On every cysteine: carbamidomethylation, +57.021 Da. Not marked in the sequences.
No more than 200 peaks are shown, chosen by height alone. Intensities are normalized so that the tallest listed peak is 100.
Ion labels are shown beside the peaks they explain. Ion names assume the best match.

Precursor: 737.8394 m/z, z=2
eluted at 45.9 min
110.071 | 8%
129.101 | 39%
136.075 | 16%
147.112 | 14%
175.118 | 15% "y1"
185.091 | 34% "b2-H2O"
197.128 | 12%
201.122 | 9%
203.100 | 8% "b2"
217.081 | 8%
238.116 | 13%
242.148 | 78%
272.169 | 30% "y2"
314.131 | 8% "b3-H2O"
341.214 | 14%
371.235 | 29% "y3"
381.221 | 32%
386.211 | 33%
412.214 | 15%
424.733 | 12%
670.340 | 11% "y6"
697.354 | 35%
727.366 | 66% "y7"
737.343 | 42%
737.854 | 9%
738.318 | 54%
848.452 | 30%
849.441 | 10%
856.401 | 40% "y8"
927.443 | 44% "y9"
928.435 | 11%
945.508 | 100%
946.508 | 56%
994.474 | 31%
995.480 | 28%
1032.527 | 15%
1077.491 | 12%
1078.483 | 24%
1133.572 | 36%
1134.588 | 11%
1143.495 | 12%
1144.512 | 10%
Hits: {"TTESEAEGPSDVPR": "near certain"}
Elemental formula: C59H95N17O27
Monoisotopic mass: 1473.6583 Da
Matched intensity: 26%
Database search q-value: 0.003
Protein match: F-box only protein 41 (Fbxo41, Q6NS60)
Residues: 491-504
Measured neutral mass: 1473.664 Da
Order not shown by the fragments: E3-E5, P9-D11

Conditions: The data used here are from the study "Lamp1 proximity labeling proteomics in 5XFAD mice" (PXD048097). Species: Mus musculus. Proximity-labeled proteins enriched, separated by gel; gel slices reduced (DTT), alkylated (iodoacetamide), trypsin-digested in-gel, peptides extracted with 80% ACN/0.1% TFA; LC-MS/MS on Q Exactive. Sample details: treatment: proximity labeling with Lamp1 bait. Protease for the digest: trypsin. Run on Q Exactive, fragmented with HCD.